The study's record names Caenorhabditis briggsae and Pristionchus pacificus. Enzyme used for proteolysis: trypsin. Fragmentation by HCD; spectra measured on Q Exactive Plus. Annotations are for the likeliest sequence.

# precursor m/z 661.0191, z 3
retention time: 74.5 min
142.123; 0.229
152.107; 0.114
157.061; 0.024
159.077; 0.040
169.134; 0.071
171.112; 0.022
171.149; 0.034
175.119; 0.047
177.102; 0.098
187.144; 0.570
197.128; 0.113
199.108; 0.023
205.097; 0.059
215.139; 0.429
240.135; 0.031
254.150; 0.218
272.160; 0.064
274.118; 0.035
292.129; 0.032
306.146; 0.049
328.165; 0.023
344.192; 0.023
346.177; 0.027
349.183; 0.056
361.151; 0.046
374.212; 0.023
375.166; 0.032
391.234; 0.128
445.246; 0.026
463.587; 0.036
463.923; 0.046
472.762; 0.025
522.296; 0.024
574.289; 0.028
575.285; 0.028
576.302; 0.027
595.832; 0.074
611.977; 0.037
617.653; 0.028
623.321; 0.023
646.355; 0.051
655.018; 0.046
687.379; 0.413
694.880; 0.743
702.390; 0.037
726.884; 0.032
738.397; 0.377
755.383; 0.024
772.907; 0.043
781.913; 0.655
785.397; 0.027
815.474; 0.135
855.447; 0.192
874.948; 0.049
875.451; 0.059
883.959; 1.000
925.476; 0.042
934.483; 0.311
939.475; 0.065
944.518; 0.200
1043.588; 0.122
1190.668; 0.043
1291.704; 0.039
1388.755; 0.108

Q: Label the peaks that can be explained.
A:
175.119	y1 +R
349.183	y3 +SS
687.379	y6 +PQI
344.192	y6 2+
815.474	y7 +K
944.518	y8 +E
472.762	y8 2+
1043.588	y9 +V
522.296	y9 2+
595.832	y10 2+ +F
1291.704	y11 +T
646.355	y11 2+
1388.755	y12 +P
694.880	y12 2+
738.397	y13 2+ +S
781.913	y14 2+ +S
855.447	y15 2+ +F
883.959	y16 2+ +G
934.483	y17 2+ +T
623.321	y17 3+
215.139	b2 +LT
272.160	b3 +G
772.907	y14-H2O 2+
874.948	y16-H2O 2+
875.451	y16-NH3 2+
925.476	y17-H2O 2+
197.128	b2-H2O
254.150	b3-H2O
575.285	b6-H2O
187.144	a2
655.018	prec-H2O 3+
159.077	TG internal
171.112	PT-CO internal
177.102	GF-CO internal
199.108	PT internal
205.097	GF internal
274.118	GFS-H2O internal
292.129	GFS internal
306.146	TGF internal
328.165	PTF-H2O internal
346.177	PTF internal
445.246	PTFV internal
574.289	PTFVE internal

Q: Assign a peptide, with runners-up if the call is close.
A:
* LTGFSSPTFVEKPQISSR | 99%